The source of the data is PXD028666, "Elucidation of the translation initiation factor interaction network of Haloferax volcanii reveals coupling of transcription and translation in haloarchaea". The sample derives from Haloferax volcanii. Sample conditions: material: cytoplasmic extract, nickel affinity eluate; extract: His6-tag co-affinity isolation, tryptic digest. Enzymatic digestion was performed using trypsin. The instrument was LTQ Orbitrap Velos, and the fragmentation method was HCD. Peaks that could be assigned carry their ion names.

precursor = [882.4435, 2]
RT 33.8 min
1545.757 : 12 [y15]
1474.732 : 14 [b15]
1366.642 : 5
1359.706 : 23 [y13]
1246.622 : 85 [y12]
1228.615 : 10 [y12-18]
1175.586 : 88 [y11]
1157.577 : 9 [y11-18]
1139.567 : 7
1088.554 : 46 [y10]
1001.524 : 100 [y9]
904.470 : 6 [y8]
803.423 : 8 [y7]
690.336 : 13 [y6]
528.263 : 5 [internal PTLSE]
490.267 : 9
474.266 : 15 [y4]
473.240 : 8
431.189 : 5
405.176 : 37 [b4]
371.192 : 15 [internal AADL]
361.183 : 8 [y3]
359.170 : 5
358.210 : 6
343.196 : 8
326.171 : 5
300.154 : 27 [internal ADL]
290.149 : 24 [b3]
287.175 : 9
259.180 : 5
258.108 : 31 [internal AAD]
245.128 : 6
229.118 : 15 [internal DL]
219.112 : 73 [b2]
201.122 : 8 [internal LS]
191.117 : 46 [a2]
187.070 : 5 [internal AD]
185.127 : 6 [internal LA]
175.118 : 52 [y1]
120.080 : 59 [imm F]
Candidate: FAADLASSPTLSELADR, probability 99%
Modifications: none | Formula: C76H122N20O28 | Precursor mass error: -0.7 ppm | Bonds covered: 14 of 16 | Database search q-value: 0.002 | Protein: Cobyrinate a,c-diamide synthase (cbiA, A0A384L560) | Protein positions: 296-312 | Taxon: Haloferax volcanii | Precursor neutral mass: 1762.872 Da | Residues whose order the peaks leave open: F1-A2, S12-E13